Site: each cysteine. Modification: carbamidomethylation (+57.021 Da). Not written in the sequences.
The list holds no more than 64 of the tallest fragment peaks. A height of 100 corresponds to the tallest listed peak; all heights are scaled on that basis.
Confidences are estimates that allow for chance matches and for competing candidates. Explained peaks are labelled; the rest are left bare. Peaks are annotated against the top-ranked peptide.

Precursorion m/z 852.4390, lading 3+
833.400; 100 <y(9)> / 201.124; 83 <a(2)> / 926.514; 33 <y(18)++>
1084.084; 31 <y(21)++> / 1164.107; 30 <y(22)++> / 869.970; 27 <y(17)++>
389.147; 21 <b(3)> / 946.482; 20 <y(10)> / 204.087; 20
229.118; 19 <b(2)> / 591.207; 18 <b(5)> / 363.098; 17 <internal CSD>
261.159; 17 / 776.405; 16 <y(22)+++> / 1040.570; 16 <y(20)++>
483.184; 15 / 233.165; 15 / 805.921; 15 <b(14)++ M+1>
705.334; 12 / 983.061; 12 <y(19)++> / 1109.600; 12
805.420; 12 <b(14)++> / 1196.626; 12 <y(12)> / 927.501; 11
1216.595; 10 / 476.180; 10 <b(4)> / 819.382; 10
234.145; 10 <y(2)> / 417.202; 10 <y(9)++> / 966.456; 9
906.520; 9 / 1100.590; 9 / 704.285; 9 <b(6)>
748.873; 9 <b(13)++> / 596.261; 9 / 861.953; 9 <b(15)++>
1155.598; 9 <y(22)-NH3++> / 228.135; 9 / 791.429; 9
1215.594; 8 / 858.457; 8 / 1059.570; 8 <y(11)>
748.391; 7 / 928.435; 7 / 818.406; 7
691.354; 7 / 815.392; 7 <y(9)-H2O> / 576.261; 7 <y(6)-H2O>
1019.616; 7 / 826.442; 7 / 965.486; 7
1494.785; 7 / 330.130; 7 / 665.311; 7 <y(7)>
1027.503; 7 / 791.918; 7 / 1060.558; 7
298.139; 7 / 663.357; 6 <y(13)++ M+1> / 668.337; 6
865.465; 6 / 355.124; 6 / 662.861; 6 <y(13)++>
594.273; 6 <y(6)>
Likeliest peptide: DICSDILSVLDKHLIPAASSGESK - secure, 99%
Modified residues: only the fixed ones; Calculated monoisotopic mass: 2554.2949 Da; Error: +0.1 ppm; Share of listed intensity explained: 66%; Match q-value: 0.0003; From protein: 14-3-3 protein epsilon (PSYICH_LOCUS3145, A0A9P0CH04); Protein's organism: Psylliodes chrysocephalus

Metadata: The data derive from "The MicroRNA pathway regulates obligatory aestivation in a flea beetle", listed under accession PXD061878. The biological material was derived from Psylliodes chrysocephalus. Experimental condition: material: whole body, adult females (pool of 4). The digest was prepared with trypsin. Which instrument and fragmentation? Q Exactive and HCD.